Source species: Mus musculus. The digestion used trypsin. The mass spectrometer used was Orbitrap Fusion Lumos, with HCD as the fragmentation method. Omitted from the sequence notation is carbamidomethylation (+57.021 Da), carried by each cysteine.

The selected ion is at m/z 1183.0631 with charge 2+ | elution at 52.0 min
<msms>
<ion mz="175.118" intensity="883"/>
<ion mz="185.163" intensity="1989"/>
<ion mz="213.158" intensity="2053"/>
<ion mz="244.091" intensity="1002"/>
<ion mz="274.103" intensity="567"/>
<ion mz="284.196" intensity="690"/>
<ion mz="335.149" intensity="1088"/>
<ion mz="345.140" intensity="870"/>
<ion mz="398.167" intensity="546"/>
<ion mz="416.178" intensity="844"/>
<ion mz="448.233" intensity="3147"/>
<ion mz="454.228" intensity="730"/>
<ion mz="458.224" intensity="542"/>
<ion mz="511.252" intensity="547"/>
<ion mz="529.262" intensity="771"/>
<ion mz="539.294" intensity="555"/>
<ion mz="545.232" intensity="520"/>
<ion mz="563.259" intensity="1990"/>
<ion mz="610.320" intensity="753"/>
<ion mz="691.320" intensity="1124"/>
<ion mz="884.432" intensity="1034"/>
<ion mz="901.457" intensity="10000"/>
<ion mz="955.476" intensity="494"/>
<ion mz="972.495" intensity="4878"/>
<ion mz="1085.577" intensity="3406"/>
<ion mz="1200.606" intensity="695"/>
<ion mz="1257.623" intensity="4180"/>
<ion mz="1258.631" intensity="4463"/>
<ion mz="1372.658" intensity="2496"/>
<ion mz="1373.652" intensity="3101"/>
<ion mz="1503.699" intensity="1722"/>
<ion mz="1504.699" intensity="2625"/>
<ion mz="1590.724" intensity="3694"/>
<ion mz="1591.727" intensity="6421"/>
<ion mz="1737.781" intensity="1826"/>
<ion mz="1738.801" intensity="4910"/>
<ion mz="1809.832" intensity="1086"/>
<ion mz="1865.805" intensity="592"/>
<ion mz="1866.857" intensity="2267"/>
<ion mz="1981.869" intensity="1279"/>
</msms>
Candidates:
#1 LVATDGAFSMDGDIAPLQDICR (near certain)
Modified residues: only the fixed ones
Elemental formula: C100H161N27O35S2
Monoisotopic mass: 2364.1090 Da
Explained intensity: 82%
Backbone bonds with an ion: 16 of 21
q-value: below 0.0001
Protein match: 2-amino-3-ketobutyrate coenzyme A ligase, mitochondrial (Gcat, O88986)
Location: 195-216
Protein's organism: Mus musculus
Peak annotations:
175.12 → y1+ +R
335.15 → y2+ +C
448.23 → y3+ +I
563.26 → y4+ +D
691.32 → y5+ +Q
901.46 → y7+ +PL
972.50 → y8+ +A
1085.58 → y9+ +I
1200.61 → y10+ +D
1257.62 → y11+ +G
1372.66 → y12+ +D
1503.70 → y13+ +M
1590.72 → y14+ +S
1737.78 → y15+ +F
213.16 → b2+ +LV
284.20 → b3+ +A
884.43 → y7-NH3+
955.48 → y8-NH3+
610.32 → b7-H2O+
185.16 → a2+
244.09 → int QD
274.10 → int TDG
345.14 → int ATDG
454.23 → int PLQD
1258.63 → y11+ iso1
1373.65 → y12+ iso1
1504.70 → y13+ iso1
1591.73 → y14+ iso1